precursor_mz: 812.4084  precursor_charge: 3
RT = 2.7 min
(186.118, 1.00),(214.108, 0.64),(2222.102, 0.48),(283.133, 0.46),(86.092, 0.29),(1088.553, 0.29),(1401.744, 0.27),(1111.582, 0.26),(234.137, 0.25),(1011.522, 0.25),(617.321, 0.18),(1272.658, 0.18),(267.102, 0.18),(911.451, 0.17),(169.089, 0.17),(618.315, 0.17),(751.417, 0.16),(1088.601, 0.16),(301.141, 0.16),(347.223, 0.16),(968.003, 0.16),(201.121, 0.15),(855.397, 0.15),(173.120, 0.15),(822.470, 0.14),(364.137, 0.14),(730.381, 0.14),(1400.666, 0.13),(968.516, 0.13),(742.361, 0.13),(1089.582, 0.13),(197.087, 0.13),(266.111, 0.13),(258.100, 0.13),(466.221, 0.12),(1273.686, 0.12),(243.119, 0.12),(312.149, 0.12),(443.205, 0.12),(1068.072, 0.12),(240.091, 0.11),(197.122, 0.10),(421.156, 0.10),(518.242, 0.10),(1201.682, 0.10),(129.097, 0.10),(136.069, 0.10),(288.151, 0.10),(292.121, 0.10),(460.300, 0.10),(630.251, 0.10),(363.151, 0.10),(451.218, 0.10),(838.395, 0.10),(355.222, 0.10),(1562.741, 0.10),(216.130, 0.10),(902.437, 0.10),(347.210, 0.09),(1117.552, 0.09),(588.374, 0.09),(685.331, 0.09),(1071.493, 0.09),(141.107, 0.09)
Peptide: NVSLSIEQYEAIHEAYQILSK, 99%
Calculated mass: 2434.2380 Da
Share of listed intensity explained: 24%
Backbone bonds with an ion: 10 of 20
Protein: HopQ (hopQ, Q3KRW4)
Assigned peaks:
m/z 2222.10: y19
m/z 1088.55: y9
m/z 1401.74: y12
m/z 1111.58: y19++
m/z 1011.52: y17++
m/z 911.45: y15++
m/z 347.22: y3
m/z 968.00: y16++
m/z 822.47: y7
m/z 1068.07: y18++
m/z 216.13: y2-H2O
m/z 902.44: y15-H2O++
m/z 588.37: y5

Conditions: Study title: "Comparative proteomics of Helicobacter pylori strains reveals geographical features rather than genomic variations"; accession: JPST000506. The peptides come from proteins digested with trypsin.